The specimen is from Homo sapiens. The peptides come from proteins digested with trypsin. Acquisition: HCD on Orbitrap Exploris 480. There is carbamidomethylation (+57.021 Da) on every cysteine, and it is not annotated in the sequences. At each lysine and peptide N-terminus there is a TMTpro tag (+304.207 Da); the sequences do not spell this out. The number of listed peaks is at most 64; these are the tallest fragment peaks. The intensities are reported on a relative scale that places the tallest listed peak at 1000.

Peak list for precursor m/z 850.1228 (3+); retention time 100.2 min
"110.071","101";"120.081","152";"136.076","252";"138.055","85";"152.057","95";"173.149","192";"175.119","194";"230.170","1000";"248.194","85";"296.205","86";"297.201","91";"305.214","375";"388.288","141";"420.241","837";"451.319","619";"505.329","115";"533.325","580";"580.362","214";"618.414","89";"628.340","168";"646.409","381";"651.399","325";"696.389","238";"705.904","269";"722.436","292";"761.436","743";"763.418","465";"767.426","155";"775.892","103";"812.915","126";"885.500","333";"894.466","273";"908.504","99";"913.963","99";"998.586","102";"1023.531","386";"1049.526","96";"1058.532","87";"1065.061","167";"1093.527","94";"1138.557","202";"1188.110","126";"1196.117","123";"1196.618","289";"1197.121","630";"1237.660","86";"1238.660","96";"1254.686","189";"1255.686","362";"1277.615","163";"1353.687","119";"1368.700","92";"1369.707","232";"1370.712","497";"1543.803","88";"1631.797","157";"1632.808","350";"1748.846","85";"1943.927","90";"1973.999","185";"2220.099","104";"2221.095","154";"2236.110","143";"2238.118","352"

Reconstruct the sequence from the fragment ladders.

From precursor m/z 850.1228 and charge 3+, the neutral mass comes to 2547.347 Da.

Series: y; read from: C-terminus; start: water plus a proton (19.018):
y1 451.319: +432.301 = K(+304.21)
y2 580.362: +129.043 = E
y3 651.399: +71.037 = A
y4 722.436: +71.037 = A
y5 885.500: +163.064 = Y
y6 998.586: +113.086 = L/I
From the last y ion to the whole peptide (MH+): 1549.77 = an unresolved gap

The b series goes from the N-terminus, and its starting value is a proton (1.007):
b1 420.241: +419.234 = D with the terminal +304.21
b2 533.325: +113.084 = L/I
b3 646.409: +113.084 = L/I
b4 761.436: +115.027 = D
b5 908.504: +147.068 = F
b6 1023.531: +115.027 = D
b7 1138.557: +115.026 = D

Across the two ladders, b 1138.557 to the complement of y 998.586: 412.22 = an unresolved gap

That gives DLLDFDD(412.22 Da)LYAAEK; these steps do not settle the rest. L stands for leucine or isoleucine, which have the same mass.

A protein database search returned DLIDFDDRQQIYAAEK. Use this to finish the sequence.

Gap 412.22 -> RQQ (412.218)
The whole peptide comes to 2547.347 Da, against 2547.347 measured.

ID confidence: confident
Fragment ions:
m/z 120.081: imm F
m/z 136.076: imm Y
m/z 305.214: whole tag
m/z 420.241: b1
m/z 451.319: y1
m/z 505.329: a2
m/z 533.325: b2
m/z 580.362: y2
m/z 618.414: a3
m/z 646.409: b3
m/z 651.399: y3
m/z 705.904: y9++
m/z 722.436: y4
m/z 761.436: b4
m/z 763.418: y10++
m/z 775.892: b10++
m/z 885.500: y5
m/z 894.466: y12++
m/z 908.504: b5
m/z 913.963: b12++
m/z 998.586: y6
m/z 1023.531: b6
m/z 1049.526: b15++
m/z 1065.061: y15++
m/z 1138.557: b7